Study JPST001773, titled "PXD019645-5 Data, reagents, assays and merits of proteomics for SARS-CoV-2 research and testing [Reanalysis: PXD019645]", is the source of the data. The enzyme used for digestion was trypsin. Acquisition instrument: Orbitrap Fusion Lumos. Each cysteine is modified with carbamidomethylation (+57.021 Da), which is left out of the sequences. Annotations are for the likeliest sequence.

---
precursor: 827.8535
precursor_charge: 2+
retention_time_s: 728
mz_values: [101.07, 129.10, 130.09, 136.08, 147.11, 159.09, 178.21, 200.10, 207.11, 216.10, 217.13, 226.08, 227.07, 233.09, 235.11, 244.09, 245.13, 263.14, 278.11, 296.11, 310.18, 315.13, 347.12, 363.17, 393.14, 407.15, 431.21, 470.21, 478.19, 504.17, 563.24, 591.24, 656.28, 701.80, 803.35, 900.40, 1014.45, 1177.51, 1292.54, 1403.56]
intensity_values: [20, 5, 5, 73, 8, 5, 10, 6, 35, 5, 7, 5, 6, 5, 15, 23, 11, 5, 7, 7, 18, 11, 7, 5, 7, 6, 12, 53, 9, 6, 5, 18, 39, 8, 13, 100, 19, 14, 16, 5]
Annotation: {"y6": 900.40, "Imm-Y": 136.08, "y3": 470.21, "y4": 656.28, "a2": 207.11, "internal QD": 244.09, "Imm-Q": 101.07, "y7": 1014.45, "internal PFWC": 591.24, "y2": 310.18, "y9": 1292.54, "b2": 235.11, "y8": 1177.51, "y5": 803.35, "internal PFW": 431.21, "internal AQD": 315.13, "internal PF": 245.13, "b4": 478.19, "y1": 147.11, "y10-H2O²⁺": 701.80, "internal WC": 347.12, "internal DYN": 393.14, "internal YN": 278.11, "internal PF-CO": 217.13, "internal QDY": 407.15, "internal AQ": 200.10, "b3": 363.17, "y10-NH3": 1403.56, "Imm-W": 159.09, "y1-H2O": 129.10, "y1-NH3": 130.09, "internal QD-CO": 216.10}
Possible sequences:
1) YAQDYNPFWCYK	0.99
Formula: C79H99N17O21S
Error: +0.1 ppm
Explained intensity: 92%
Measured neutral mass: 1653.692 Da
Order taken from the database: Y1-A2